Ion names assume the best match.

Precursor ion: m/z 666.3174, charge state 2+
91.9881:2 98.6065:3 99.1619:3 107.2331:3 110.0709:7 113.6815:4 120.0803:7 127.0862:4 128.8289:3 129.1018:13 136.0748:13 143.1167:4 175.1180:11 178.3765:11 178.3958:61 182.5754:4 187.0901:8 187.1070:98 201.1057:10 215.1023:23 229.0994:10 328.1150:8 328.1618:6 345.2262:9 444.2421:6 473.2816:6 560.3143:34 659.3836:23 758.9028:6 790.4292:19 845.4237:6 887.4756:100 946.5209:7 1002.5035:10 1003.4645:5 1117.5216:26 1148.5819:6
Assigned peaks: 175.1180 = y1 +R | 345.2262 = y3 +GL | 473.2816 = y4 +Q | 560.3143 = y5 +S | 659.3836 = y6 +V | 790.4292 = y7 +M | 887.4756 = y8 +P | 444.2421 = y8++ | 1002.5035 = y9 +D | 1117.5216 = y10 +D | 215.1023 = b2 +DV | 187.1070 = a2 | 201.1057 = internal PM-CO | 229.0994 = internal PM | 328.1150 = internal DDP
Peptide call: DVDDPMVSQGLR (confidence 0.99)
PTMs: none
Elemental formula: C54H90N16O21S
Calculated monoisotopic mass: 1330.6187 Da
Mass error: +1.1 ppm
Explained intensity: 68%
Bond coverage: 9 of 11
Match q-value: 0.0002
Measured neutral mass: 1330.620 Da
Residues whose order the peaks leave open: D1-V2, G10-L11

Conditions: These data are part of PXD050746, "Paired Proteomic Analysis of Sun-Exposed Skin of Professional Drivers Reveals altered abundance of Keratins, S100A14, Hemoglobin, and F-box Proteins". Derived from Homo sapiens. Paired proteomic study of facial skin from professional drivers, whose one side of the face receives more sun through the vehicle window than the other. Each participant gave one sample from each side of the face; this dataset is the validation cohort of seven bus drivers, compared to an earlier cohort measured on another instrument. Recorded for this sample: material: facial skin (microdermabrasion sample). Protein digestion was performed with trypsin. These are HCD spectra acquired on Orbitrap Fusion Lumos.